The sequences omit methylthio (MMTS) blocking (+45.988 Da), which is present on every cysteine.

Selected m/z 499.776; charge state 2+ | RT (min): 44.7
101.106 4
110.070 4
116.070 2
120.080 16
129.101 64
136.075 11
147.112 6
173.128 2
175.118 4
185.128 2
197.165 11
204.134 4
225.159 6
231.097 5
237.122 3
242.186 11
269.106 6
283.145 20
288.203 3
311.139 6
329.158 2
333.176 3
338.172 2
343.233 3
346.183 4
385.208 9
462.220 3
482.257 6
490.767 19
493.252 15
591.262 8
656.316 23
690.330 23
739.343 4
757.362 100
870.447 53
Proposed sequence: KLTYFNGR
Assignment confidence: firm, 99%
Mods: none
Formula: C46H71N13O12
Theoretical neutral mass: 997.5345 Da
Backbone bonds with an ion: 6 of 7
Precursor neutral mass: 997.537 Da
Order not shown by the fragments: N6-G7
Peak labels:
m/z 101.106: a1+
m/z 120.080: imm. F
m/z 136.075: imm. Y
m/z 175.118: y1+
m/z 225.159: b2-NH3+
m/z 242.186: b2+
m/z 283.145: internal-YF-CO
m/z 311.139: internal-YF
m/z 329.158: y3-NH3+
m/z 343.233: b3+
m/z 346.183: y3+
m/z 490.767: precursor-H2O++
m/z 493.252: y4+
m/z 656.316: y5+
m/z 757.362: y6+
m/z 870.447: y7+

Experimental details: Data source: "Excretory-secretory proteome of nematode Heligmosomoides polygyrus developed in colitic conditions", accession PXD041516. The sample derives from Heligmosomoides polygyrus bakeri. Conditions of this sample: material: excretory-secretory products; time: L4 stage (6 days post infection). The proteins underwent trypsin digestion. Spectra from LTQ Orbitrap Elite.